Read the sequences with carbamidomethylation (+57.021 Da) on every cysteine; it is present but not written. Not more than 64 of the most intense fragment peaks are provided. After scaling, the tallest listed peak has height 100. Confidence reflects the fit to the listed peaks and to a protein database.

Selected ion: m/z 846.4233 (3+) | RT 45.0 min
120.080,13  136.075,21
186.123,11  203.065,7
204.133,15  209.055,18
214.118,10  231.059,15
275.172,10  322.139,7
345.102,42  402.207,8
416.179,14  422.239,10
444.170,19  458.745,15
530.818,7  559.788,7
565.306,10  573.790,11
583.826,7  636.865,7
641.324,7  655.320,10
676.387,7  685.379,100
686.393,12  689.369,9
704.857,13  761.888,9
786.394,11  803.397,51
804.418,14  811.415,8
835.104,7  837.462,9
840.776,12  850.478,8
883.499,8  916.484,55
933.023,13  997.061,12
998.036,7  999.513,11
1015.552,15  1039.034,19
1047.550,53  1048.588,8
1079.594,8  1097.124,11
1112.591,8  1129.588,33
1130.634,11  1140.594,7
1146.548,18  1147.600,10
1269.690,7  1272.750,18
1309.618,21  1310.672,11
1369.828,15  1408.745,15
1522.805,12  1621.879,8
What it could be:
1. DDNVTQVRAFYVNVLNEEQRK: 0.99
Protein match: Catalase (CAT, P04040); Order taken from the database: T5-Q6, V7-F10, E17-K21
Annotation: 120.080 = F immonium; 136.075 = Y immonium; 186.123 = NV-CO internal; 203.065 = a2; 214.118 = NV internal; 231.059 = b2; 345.102 = b3; 402.207 = y6++; 416.179 = a4; 444.170 = b4; 458.745 = y7++; 565.306 = y9++; 573.790 = b10++; 655.320 = b11++; 689.369 = y5; 704.857 = b12++; 803.397 = y6; 811.415 = b14++; 916.484 = y7; 933.023 = y15++; 1015.552 = y8; 1039.034 = y17-NH3++; 1047.550 = y17++; 1112.591 = y9-NH3; 1129.588 = y9; 1146.548 = b10; 1309.618 = b11

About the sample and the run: Sampled organism(s): Homo sapiens. Method used for fragmentation: HCD.